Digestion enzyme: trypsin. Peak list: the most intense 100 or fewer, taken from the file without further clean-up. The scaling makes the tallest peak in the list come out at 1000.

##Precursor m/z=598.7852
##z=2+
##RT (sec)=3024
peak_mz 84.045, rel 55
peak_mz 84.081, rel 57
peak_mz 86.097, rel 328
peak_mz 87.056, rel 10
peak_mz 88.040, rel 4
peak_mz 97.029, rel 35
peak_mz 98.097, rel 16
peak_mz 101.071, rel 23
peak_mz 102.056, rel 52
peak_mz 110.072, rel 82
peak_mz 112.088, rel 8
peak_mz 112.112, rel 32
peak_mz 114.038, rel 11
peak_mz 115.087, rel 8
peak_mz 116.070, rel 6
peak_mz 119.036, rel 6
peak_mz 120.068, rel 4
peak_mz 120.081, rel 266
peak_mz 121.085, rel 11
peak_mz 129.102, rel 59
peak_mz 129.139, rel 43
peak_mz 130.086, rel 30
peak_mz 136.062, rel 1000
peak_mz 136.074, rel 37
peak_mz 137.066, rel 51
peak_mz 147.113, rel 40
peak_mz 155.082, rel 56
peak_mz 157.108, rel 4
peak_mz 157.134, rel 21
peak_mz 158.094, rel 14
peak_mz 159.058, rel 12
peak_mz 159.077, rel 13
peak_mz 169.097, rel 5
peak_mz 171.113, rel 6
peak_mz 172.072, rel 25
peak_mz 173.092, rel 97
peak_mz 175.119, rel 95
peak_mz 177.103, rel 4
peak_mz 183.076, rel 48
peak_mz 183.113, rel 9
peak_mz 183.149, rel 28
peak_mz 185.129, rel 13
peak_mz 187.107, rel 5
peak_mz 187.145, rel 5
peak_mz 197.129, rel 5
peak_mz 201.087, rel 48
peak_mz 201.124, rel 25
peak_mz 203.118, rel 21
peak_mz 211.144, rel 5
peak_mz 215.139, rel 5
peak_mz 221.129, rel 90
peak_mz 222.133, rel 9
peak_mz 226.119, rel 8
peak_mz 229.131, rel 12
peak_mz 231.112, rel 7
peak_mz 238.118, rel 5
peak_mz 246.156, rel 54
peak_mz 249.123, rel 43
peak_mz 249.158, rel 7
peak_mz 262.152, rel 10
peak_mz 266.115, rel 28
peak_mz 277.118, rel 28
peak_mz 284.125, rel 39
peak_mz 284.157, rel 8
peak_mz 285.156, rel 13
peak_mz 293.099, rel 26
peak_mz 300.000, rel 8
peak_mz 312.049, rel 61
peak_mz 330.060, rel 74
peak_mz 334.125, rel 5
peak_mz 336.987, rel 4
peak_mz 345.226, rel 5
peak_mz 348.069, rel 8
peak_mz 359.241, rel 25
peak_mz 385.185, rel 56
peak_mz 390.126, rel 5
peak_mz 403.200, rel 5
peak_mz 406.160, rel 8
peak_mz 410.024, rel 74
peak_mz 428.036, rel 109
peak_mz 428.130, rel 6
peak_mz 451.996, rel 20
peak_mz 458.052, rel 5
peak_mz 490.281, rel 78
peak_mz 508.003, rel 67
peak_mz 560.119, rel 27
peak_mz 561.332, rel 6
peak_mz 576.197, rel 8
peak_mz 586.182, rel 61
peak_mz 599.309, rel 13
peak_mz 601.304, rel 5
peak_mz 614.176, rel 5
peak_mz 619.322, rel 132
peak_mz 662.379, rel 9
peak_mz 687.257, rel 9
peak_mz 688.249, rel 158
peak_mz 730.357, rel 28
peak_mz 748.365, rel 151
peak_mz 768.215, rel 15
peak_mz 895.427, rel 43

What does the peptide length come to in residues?
Number of residues: 10.

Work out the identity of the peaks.
175.119 y1 +R, 246.156 y2 +A, 359.241 y3 +I, 490.281 y4 +M, 619.322 y5 +E, 748.365 y6 +E, 895.427 y7 +F, 201.087 b2 +EA, 157.108 y1-H2O, 158.094 y1-NH3, 229.131 y2-NH3, 730.357 y6-H2O, 183.076 b2-H2O, 284.125 b3-H2O, 102.056 a1, 173.092 a2, 406.160 internal-FEE, 84.045 imm(E-H2O), 86.097 imm(L/I), 112.088 imm(R-NH3), 120.081 imm(F), 121.085 imm(F) iso1

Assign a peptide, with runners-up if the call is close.
EATFEEMIAR
Chance of being right: 99%

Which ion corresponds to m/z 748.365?
Ion: y6. m/z: 748.365. Corresponds to the last 6 residues (EEMIAR), charge 1+.

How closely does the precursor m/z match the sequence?
Calculated m/z 598.7844 implies an error of +1.3 ppm.

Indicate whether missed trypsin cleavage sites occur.
No.

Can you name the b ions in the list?
b2.